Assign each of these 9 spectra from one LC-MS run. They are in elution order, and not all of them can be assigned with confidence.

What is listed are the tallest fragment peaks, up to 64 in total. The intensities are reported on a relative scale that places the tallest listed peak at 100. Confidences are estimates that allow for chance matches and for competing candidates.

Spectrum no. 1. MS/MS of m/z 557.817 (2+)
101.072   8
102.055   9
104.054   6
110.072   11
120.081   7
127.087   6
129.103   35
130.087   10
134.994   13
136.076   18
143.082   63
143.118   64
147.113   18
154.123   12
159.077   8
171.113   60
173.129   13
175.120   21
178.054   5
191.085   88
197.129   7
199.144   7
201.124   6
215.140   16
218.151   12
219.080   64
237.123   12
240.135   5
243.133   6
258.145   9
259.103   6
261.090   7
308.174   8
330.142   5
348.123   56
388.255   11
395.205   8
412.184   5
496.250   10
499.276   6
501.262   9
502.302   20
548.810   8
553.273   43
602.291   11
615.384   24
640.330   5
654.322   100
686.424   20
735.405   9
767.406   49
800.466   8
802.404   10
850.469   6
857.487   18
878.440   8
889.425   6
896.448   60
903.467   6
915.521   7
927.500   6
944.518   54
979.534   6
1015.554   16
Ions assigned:
ion	m/z
y1-H2O	129.103
y1-NH3	130.087
a2	143.118
y1	147.113
b2	171.113
y2-NH3	201.124
y2	218.151
b3-H2O	240.135
b3	258.145
internal-SGN	259.103
internal-ASGN	330.142
y4	388.255
b5-NH3	412.184
y11-H2O(2+)	499.276
y5	502.302
p-H2O(2+)	548.810
y6	615.384
y7	686.424
y8	800.466
y9	857.487
y10-NH3	927.500
y10	944.518
y11	1015.554
Candidate sequences: {"VASGNALNGLAK": "80%", "VASGNAINGLAK": "20%"}
Neutral mass: 1113.619 Da

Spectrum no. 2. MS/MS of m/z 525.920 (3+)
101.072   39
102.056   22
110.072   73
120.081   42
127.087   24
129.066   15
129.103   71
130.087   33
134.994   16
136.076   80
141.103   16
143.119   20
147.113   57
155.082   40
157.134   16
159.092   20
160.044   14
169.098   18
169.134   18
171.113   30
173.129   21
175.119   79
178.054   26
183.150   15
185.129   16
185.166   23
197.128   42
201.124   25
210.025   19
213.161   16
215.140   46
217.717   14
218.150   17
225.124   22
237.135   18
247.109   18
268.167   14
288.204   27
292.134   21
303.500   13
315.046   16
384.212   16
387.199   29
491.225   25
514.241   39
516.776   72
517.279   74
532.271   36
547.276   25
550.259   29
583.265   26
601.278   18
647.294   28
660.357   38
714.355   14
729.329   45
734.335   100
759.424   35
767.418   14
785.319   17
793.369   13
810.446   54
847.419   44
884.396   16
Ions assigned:
ion	m/z
imm(Q)	101.072
imm(E)	102.056
imm(H)	110.072
imm(Y)	136.076
y1	175.119
b2	237.135
y2	288.204
b5-H2O(2+)	292.134
b4	514.241
y4	532.271
b5-H2O	583.265
b5	601.278
y5	647.294
b6	729.329
y6	734.335
y7	847.419
Candidate sequences: {"HVNYSQLSDDEIR": "99%"}
Chemical formula: C66H102N20O25
Theoretical neutral mass: 1574.7325 Da
Cleavages seen: 9 of 12
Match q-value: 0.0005
From protein: Polysaccharide deacetylase family sporulation protein PdaB (pdaB, A0ABT6T9D6)
Location: 118-130
Neutral mass: 1574.738 Da

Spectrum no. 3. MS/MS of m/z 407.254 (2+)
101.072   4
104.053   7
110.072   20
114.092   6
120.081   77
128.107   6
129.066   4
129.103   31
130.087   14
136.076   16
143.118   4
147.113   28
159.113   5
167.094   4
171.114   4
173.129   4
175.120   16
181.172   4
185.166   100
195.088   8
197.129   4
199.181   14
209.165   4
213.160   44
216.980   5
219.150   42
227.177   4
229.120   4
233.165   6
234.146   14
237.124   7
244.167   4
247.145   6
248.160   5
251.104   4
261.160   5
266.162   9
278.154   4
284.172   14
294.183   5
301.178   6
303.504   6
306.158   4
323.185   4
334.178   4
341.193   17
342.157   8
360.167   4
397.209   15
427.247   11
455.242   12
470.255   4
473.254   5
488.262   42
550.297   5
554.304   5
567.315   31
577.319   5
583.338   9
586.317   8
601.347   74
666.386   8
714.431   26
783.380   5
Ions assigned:
ion	m/z
imm(H)	110.072
imm(F)	120.081
y1-H2O	129.103
y1-NH3	130.087
y1	147.113
internal-GH-CO	167.094
a2	185.166
internal-GH	195.088
internal-LI-CO	199.181
b2	213.160
internal-LI	227.177
internal-IF-CO	233.165
internal-IF	261.160
y2-H2O	266.162
y2	284.172
y5(2+)	301.178
y3-H2O	323.185
y3	341.193
internal-FGH	342.157
internal-IFGH	455.242
y4-H2O	470.255
y4	488.262
y5	601.347
y6	714.431
Candidate sequences: {"VLIFGHK": "99%"}
Chemical formula: C40H64N10O8
Theoretical neutral mass: 812.4909 Da
Cleavages seen: 6 of 6
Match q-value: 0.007
Neutral mass: 812.493 Da

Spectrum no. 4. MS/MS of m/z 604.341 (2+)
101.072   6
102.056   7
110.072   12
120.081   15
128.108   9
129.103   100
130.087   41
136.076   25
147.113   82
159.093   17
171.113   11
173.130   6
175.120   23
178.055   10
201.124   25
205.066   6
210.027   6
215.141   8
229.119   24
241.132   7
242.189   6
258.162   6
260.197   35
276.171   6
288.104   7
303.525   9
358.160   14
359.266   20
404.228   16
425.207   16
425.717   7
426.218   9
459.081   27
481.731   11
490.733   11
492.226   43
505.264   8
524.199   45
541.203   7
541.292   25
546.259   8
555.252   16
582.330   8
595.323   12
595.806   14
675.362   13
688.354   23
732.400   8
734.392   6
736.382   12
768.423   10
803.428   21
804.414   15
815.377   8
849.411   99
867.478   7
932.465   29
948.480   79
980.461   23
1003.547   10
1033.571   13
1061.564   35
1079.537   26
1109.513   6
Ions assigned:
ion	m/z
imm(E)	102.056
y1-H2O	129.103
y1-NH3	130.087
imm(Y)	136.076
y1	147.113
b2-NH3	241.132
y2-H2O	242.189
y2	260.197
y3	359.266
b7(2+)	425.207
b7	849.411
b8	948.480
a9	1033.571
b9	1061.564
Candidate sequences: {"TREIYADVIK": "90%"}
Chemical formula: C54H90N14O17
Theoretical neutral mass: 1206.6608 Da
Cleavages seen: 3 of 9
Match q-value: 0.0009
From protein: Phosphoglycerate kinase (pgk, A0ABT6TPL5)
Location: 299-308
Neutral mass: 1206.667 Da

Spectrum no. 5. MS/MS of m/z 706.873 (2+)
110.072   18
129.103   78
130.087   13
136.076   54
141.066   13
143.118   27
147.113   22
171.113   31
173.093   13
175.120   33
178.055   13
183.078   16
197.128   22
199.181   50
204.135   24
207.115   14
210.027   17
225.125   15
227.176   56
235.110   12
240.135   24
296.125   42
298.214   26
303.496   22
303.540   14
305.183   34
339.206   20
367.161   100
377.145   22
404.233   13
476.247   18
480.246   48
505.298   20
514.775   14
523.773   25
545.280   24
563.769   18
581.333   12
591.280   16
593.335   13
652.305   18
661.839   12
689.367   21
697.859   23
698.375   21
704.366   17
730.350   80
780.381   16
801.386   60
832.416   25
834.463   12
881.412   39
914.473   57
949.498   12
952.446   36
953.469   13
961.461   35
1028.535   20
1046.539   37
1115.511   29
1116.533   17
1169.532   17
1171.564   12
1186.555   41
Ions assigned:
ion	m/z
y1	175.120
a2	197.128
b2-H2O	207.115
b2	225.125
y4	476.247
y9(2+)	545.280
b5	581.333
y5	591.280
p-H2O(2+)	697.859
p-NH3(2+)	698.375
y6	704.366
y7	832.416
y8	961.461
Candidate sequences: {"[Gln->pyro-Glu]-QLVKEQIDTAER": "90%"}
Chemical formula: C60H101N17O22
Theoretical neutral mass: 1411.7307 Da
Cleavages seen: 8 of 11
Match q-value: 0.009
From protein: ATP synthase subunit b (atpF, A0ABT6TVM2)
Location: 39-50
Neutral mass: 1411.731 Da

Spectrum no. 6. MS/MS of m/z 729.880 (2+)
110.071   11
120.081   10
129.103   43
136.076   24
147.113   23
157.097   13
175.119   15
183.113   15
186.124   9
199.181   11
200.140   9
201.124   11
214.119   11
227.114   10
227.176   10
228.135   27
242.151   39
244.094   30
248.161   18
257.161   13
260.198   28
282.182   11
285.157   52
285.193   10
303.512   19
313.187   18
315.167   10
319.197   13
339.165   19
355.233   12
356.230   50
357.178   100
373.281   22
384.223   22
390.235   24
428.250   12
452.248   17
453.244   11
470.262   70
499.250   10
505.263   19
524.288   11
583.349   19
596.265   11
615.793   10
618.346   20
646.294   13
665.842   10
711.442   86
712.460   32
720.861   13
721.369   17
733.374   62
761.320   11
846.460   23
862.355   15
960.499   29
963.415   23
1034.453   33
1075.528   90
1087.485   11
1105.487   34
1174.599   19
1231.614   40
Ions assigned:
ion	m/z
y1-H2O	129.103
y1	147.113
a3	200.140
internal-GVG	214.119
b3	228.135
y2	248.161
a4	257.161
b4	285.157
internal-GVGV	313.187
y3	319.197
a5	356.230
b5	384.223
y4	390.235
b6	499.250
y5	505.263
b7-NH3	596.265
y6	618.346
y13(2+)	665.842
p-H2O(2+)	720.861
p-NH3(2+)	721.369
y7	733.374
y8	846.460
y9	960.499
y10	1075.528
y11	1174.599
y12	1231.614
Candidate sequences: {"AGVGVDNIDLDAATK": "99%"}
Chemical formula: C61H103N17O24
Theoretical neutral mass: 1457.7362 Da
Cleavages seen: 13 of 14
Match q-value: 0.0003
From protein: D-3-phosphoglycerate dehydrogenase (serA, A0ABT6TF53)
Location: 72-86
Neutral mass: 1457.745 Da

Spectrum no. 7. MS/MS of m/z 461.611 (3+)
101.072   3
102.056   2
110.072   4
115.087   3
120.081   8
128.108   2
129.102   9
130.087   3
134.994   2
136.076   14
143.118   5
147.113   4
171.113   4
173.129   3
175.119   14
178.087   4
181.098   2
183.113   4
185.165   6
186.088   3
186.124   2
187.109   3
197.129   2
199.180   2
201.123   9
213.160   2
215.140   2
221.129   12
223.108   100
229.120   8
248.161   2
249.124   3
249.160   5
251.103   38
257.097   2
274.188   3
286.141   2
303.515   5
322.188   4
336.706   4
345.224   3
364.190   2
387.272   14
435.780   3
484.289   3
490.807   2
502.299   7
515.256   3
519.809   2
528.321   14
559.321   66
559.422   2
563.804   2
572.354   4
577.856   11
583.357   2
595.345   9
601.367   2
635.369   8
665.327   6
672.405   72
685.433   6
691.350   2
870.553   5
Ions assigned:
ion	m/z
imm(Q)	101.072
y1	175.119
a2	201.123
b2	229.120
y3	345.224
y8(2+)	435.780
y10(2+)	528.321
y5	572.354
y11(2+)	577.856
y12(2+)	635.369
y6	685.433
y8	870.553
Candidate sequences: {"LDVGQGKLNLGLR": "99%"}
Chemical formula: C60H107N19O18
Theoretical neutral mass: 1381.8041 Da
Cleavages seen: 8 of 12
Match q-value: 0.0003
From protein: Pitrilysin family protein (KB449_14315, A0ABT6TH45)
Location: 240-252
Neutral mass: 1381.811 Da

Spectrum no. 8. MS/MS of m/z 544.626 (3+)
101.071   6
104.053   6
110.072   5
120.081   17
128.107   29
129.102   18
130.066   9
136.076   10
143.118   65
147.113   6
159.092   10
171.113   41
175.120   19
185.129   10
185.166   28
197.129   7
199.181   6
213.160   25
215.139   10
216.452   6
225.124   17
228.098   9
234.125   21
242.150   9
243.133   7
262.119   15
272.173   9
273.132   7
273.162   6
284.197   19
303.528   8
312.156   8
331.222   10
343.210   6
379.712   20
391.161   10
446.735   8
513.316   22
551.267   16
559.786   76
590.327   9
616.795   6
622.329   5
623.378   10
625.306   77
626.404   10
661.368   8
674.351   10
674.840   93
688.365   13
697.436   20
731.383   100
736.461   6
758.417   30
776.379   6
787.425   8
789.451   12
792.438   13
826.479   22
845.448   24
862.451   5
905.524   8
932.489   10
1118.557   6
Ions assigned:
ion	m/z
imm(M)	104.053
a2	143.118
b2	171.113
y1	175.120
internal-VI-CO	185.166
internal-VI	213.160
internal-LE-CO	215.139
internal-LE-H2O	225.124
internal-LE	243.133
b3	284.197
y2	331.222
y7(2+)	446.735
y9-NH3(2+)	551.267
y9(2+)	559.786
y10-NH3(2+)	616.795
y10(2+)	625.306
y11(2+)	674.840
y12(2+)	731.383
y9	1118.557
Candidate sequences: {"AVIVMPETMSLERR": "99%"}
Chemical formula: C69H122N20O21S2
Theoretical neutral mass: 1630.8535 Da
Cleavages seen: 7 of 13
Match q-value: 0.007
From protein: Cysteine synthase (cysK, A0ABT6TR73)
Location: 91-104
Neutral mass: 1630.856 Da

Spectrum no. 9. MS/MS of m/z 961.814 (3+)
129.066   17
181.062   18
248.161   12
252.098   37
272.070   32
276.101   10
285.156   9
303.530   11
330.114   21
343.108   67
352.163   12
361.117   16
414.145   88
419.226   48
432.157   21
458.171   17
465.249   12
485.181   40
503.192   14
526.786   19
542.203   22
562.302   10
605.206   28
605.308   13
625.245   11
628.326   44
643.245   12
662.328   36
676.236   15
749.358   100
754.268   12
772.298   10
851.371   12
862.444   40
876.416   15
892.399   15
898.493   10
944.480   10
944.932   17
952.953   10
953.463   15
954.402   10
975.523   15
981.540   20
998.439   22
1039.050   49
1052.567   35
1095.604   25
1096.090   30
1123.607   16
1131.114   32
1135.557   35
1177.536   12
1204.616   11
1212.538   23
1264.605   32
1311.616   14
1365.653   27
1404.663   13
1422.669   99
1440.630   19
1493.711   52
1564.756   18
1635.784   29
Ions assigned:
ion	m/z
internal-NVA	285.156
b3-H2O	330.114
b4-H2O	458.171
y9(2+)	526.786
y10(2+)	562.302
b5-H2O	605.206
y5	628.326
b6-H2O	676.236
y18(2+)	981.540
y19(2+)	1039.050
y9	1052.567
y20(2+)	1095.604
y10	1123.607
y21(2+)	1131.114
y22(2+)	1204.616
Candidate sequences: {"EAM[Oxidation]QM[Oxidation]AIDANLDLVNVAPQAKPPVC[Carbamidomethyl]R": "90%"}
Chemical formula: C121H203N35O40S3
Theoretical neutral mass: 2882.4089 Da
Cleavages seen: 8 of 25
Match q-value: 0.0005
From protein: Translation initiation factor IF-3 (infC, A0ABT6TK21)
Location: 27-52
Neutral mass: 2882.420 Da

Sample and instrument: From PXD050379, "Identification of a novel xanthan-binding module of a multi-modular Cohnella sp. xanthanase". The sample derives from Cohnella sp. The sample: strain: 56 VKM B-36720; genome: JAZDQE000000000; material: culture supernatant (secretome); extract: in-gel tryptic digest. Enzymatic digestion was performed using trypsin. Setup: Q Exactive HF, HCD.